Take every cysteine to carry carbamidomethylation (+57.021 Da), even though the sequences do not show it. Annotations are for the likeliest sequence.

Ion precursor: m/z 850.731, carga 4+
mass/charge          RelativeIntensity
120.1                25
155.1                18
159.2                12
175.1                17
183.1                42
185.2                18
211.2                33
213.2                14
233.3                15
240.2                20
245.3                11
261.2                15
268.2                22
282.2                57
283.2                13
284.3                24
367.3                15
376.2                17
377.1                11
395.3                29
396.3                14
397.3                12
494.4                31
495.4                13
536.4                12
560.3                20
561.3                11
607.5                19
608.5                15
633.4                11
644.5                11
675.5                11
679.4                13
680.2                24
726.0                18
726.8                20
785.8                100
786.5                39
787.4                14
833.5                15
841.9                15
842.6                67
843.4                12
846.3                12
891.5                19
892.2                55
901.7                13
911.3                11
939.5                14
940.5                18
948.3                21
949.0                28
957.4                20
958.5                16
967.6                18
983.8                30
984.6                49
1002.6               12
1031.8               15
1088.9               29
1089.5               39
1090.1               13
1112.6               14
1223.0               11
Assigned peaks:
y1: 175.1
y5: 560.3
y6: 675.5
y8: 901.7
y9: 1002.6
y12++: 679.4
y14++: 785.8
y16++: 891.5
y17++: 948.3
y18++: 983.8
y20++: 1088.9
b2: 261.2
b3: 376.2
b6: 633.4
b10: 957.4
a2: 233.3
prec-H2O++++: 846.3
imm F: 120.1
b10 M+1: 958.5
Proposed peptide: FIDVGTGPGLPGIPLAIVLPDAHFTLLDSLGKR [0.99]
Modifications: none
Formula: C159H255N39O43
Calculated monoisotopic mass: 3398.8966 Da
Matched intensity: 30%
Bond coverage: 15 of 32
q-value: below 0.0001
Stretches of unproven order: F1-I2, V4-T6, G7-L10, P11-I13, P14-L15, V18-L19, P20-D21, A22-F24, S29-K32

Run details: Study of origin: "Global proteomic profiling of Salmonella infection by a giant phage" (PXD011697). Source species: Salmonella phage SPN3US. Conditions of this sample: material: cells; medium: M9CA medium with glucose. Cleaved with trypsin. Spectra from Orbitrap Fusion Lumos. Expect fragment mass errors of up to 0.5 m/z.